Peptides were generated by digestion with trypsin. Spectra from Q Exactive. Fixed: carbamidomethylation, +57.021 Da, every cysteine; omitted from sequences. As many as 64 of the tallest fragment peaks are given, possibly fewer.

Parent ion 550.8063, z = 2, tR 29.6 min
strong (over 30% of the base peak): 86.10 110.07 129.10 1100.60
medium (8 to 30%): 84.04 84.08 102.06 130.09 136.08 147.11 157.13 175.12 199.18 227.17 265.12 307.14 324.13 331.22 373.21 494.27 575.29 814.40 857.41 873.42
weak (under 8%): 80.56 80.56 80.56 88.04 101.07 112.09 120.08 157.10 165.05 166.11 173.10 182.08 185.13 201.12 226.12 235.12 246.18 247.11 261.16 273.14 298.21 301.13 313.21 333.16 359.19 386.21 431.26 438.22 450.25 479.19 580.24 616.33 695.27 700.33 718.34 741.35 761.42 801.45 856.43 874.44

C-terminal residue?
R, arginine.

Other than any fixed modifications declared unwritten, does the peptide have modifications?
Modifications to report: none.

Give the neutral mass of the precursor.
The m/z less the proton mass (1.00728), all multiplied by 2, is 1099.598 Da.

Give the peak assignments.
y1 +R at 175.12 | y2 +R at 331.22 | y4 +ED at 575.29 | y7 +ALD at 874.44 | y8++ +I at 494.27 | b2 +II at 227.17 | b3 +A at 298.21 | y2-H2O at 313.21 | y7-H2O at 856.43 | y7-NH3 at 857.41 | a2 at 199.18 | precursor at 1100.60 | immonium E-H2O at 84.04 | immonium L/I at 86.10 | immonium D at 88.04 | immonium E at 102.06 | immonium R-NH3 at 112.09

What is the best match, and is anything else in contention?
1. IIALDEDRR (confidence 98%)

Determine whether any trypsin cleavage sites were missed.
Missed sites: 1, after R8.